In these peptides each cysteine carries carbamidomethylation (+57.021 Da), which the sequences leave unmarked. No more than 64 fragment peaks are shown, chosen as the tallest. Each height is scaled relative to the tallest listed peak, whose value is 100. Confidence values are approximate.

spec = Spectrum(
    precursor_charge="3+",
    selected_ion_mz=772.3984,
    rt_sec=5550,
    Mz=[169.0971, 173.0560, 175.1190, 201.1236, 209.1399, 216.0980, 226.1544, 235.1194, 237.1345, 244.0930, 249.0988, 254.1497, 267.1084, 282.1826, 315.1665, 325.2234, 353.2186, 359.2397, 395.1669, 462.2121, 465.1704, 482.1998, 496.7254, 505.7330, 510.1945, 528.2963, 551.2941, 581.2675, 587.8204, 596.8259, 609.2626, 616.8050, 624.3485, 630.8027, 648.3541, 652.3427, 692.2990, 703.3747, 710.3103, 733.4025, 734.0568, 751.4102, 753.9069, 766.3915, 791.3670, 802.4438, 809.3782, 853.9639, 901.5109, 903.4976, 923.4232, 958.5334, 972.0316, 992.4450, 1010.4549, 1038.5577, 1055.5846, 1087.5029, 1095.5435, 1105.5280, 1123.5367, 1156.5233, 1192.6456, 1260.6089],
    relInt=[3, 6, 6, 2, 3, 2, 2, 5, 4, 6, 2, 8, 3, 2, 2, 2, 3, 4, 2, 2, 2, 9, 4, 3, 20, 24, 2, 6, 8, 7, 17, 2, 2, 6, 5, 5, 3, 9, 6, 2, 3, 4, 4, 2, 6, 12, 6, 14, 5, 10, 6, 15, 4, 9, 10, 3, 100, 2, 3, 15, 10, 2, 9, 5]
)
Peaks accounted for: y1 175.1190, y3 359.2397, y6 703.3747, y7 802.4438, y8 901.5109, y9 958.5334, y10 1055.5846, y10^2 528.2963, y11 1192.6456, y11^2 596.8259, y14^2 753.9069, y16^2 853.9639, y17^2 903.4976, y18^2 972.0316, y21^3 734.0568, b2 173.0560, b3 244.0930, b5 510.1945, b6 609.2626, b7 710.3103, b8 809.3782, b9 923.4232, b9^2 462.2121, b10 1010.4549, b10^2 505.7330, b11 1123.5367, b12 1260.6089, b12^2 630.8027, y10-NH3 1038.5577, y11-H2O^2 587.8204, b7-H2O 692.2990, b8-H2O 791.3670, b10-H2O 992.4450, b10-H2O^2 496.7254, b11-H2O 1105.5280, a3 216.0980, a5 482.1998, a6 581.2675, a11 1095.5435, p-H2O^3 766.3915, internal VT 201.1236, internal HV-CO 209.1399, internal HP 235.1194, internal HV 237.1345, internal EH-H2O 249.0988, internal PGV 254.1497, internal EH 267.1084, internal TVN 315.1665, internal PGVV 353.2186, internal GAEH 395.1669
Peptide matches: {"DGAEHVTVNSLHPGVVNTELAR": "99%"}
PTMs: none
Calculated monoisotopic mass: 2314.1666 Da
Precursor error: +2.9 ppm
Cleavages seen: 18 of 21
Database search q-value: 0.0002
From protein: DeHydrogenases, Short chain (dhs-22, Q9XVS9)
Organism: Caenorhabditis elegans
Residues the ladder does not order: N17-E19, L20-A21

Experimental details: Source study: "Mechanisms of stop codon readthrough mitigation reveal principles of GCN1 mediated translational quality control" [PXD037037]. Species in the dataset: Caenorhabditis elegans and Homo sapiens. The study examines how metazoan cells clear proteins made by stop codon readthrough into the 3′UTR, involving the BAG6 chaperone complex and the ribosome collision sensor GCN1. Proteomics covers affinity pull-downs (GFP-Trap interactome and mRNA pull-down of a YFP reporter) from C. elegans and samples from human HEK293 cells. Protease: trypsin. Tandem mass spectra were obtained on Q Exactive HF by means of HCD fragmentation.